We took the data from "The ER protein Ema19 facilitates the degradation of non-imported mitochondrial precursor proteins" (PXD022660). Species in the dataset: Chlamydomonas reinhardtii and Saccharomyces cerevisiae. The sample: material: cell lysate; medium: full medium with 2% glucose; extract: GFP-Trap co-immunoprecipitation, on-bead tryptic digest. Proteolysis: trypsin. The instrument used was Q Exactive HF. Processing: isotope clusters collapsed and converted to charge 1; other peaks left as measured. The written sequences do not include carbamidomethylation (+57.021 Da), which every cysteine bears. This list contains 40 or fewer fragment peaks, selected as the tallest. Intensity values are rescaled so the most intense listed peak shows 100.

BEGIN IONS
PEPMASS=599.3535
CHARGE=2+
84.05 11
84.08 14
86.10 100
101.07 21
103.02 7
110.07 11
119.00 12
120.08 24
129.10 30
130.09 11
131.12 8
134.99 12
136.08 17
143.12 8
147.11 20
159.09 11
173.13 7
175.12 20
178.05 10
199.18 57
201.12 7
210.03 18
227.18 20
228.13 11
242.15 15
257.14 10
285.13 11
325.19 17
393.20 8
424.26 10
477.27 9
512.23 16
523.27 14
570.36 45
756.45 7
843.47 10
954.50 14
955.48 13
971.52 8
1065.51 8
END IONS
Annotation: y1 = 147.11 | y5 = 570.36 | y7 = 843.47 | b2 = 227.18 | y1-18 = 129.10 | y1-17 = 130.09 | y8-17 = 954.50 | y8-18^2+ = 477.27 | b4-18 = 424.26 | a2 = 199.18 | internal-VQ = 228.13 | internal-IQ = 242.15 | internal-PVQ = 325.19 | imm(Q-17) = 84.05 | imm(K-17) = 84.08 | imm(L/I) = 86.10 | imm(Q) = 101.07 | imm(W) = 159.09
Potential peptides: {"LIQSWPVQVK": "very high"}
Chemical formula: C57H92N14O14
Monoisotopic mass: 1196.6917 Da
Precursor error: +0.6 ppm
Share of listed intensity explained: 62%
Cleavages seen: 4 of 9
Source protein: U3 small nucleolar RNA-associated protein 9 (UTP9, P38882)
Position in protein: 248-257
Species: Saccharomyces cerevisiae
Residues whose order the peaks leave open: S4-W5, P6-V9